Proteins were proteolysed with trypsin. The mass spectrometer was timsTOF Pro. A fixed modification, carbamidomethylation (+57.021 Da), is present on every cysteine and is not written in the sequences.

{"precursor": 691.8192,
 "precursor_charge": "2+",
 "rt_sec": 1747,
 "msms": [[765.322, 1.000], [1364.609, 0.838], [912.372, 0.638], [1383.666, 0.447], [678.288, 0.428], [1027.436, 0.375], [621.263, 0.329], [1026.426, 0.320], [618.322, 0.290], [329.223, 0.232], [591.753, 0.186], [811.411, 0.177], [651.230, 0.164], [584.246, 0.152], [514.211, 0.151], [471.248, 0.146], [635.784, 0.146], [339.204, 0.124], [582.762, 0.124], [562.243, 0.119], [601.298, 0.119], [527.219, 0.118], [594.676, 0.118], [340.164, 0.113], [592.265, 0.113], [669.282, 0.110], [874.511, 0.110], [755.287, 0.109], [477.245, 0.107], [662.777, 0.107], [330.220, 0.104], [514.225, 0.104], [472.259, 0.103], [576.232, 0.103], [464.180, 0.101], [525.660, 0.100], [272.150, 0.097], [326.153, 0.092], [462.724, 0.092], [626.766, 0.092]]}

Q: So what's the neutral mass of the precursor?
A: 1381.624 Da [(m/z − 1.00728) × 2].

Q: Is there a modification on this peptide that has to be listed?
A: Modifications to report: none.

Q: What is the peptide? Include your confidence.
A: LSGVNFSGAEMDR 99%

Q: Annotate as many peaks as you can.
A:
765.322 y7
912.372 y8
678.288 y6
1027.436 y9 13C
621.263 y5
1026.426 y9
618.322 b6
591.753 y11^2+
471.248 b5
339.204 b4-H2O
582.762 y11-H2O^2+
601.298 b6-NH3
626.766 y12-NH3^2+

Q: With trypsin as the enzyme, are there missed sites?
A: No.

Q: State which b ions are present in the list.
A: b5 and b6.

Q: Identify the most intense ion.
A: At m/z 765.322 the ion is y7, which denotes the last 7 residues (SGAEMDR), charge 1+.

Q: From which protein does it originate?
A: Pentapeptide repeat protein (CCNA_01967, A0A0H3C9J2), residues 123 to 135.